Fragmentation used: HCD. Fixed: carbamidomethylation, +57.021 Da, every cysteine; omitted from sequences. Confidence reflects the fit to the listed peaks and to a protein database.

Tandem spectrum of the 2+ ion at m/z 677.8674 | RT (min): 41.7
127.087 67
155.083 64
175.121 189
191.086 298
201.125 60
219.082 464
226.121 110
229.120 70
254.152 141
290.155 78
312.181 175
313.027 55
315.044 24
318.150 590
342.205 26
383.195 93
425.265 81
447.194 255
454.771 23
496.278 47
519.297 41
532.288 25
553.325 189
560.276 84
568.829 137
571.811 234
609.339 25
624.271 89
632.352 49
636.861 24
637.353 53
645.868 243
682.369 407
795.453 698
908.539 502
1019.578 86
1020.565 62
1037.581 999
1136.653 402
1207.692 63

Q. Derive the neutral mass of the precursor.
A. 1353.720 Da, obtained as 2 × (m/z − 1.00728).

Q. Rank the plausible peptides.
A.
- M[+15.9949]AVEIIEQLHR - high, 99%

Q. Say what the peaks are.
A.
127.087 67 unassigned
155.083 64 b2-64
175.121 189 y1
191.086 298 a2
201.125 60 int VE-28
219.082 464 b2
226.121 110 unassigned
229.120 70 int VE
254.152 141 b3-64
290.155 78 a3
312.181 175 y2
313.027 55 unassigned
315.044 24 unassigned
318.150 590 b3
342.205 26 int VEI
383.195 93 b4-64
425.265 81 y3
447.194 255 b4
454.771 23 y7^2
496.278 47 b5-64
519.297 41 y8^2
532.288 25 a5
553.325 189 y4
560.276 84 b5
568.829 137 y9^2
571.811 234 unassigned
609.339 25 unassigned
624.271 89 unassigned
632.352 49 unassigned
636.861 24 unassigned
637.353 53 unassigned
645.868 243 precursor-64^2
682.369 407 y5
795.453 698 y6
908.539 502 y7
1019.578 86 y8-18
1020.565 62 y8-17
1037.581 999 y8
1136.653 402 y9
1207.692 63 y10

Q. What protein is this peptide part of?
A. Probable guanine nucleotide exchange factor MCF2L2 (MCF2L2, Q86YR7), residues 37 to 47.